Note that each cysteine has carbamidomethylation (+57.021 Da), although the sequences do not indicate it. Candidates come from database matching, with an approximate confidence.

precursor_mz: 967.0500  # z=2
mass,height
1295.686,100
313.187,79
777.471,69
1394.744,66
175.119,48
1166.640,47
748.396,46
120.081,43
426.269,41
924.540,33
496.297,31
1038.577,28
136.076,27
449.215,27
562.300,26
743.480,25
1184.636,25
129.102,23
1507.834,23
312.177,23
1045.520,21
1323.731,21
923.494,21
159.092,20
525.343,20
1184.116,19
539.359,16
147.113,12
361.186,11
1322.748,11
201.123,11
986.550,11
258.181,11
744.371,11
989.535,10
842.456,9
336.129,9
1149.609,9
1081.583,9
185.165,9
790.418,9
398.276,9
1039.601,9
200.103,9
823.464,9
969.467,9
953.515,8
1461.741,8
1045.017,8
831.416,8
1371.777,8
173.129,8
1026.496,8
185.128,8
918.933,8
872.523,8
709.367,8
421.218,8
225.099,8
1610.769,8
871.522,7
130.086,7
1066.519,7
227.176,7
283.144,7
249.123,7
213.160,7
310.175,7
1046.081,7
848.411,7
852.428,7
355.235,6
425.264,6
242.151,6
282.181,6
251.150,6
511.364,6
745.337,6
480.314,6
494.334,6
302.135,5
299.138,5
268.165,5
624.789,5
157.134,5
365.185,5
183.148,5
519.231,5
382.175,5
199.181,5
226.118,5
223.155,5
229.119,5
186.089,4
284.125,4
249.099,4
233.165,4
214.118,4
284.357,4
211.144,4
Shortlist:
1) LAQLLVEQNFPAIAIHR [almost certain]
PTMs: none
Elemental formula: C89H145N25O23
Explained intensity: 51%
Labelled peaks:
mz,ion
1295.686,y11
313.187,b3
777.471,y7
1394.744,y12
175.119,y1
1166.640,y10
120.081,F immonium
426.269,b4
924.540,y8
496.297,y4
1038.577,y9
1507.834,y13
312.177,y2
539.359,b5
201.123,internal VE-CO
1149.609,y10-NH3
185.165,internal LV-CO
398.276,a4
200.103,internal AQ
185.128,b2
227.176,internal LL
213.160,internal LV
355.235,internal QLL
425.264,y3
242.151,internal QL
282.181,internal PAI
251.150,internal IH
157.134,a2
199.181,internal LL-CO
223.155,internal IH-CO
229.119,internal VE

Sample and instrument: The biological source of the sample is Homo sapiens. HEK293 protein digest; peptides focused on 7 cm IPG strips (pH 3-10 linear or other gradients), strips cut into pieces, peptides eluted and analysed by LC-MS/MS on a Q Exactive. Sample details: run type: fraction series; strain: HEK293; material: cells; dose: 250 µg peptide; fraction: 06. Spectra were acquired by HCD fragmentation.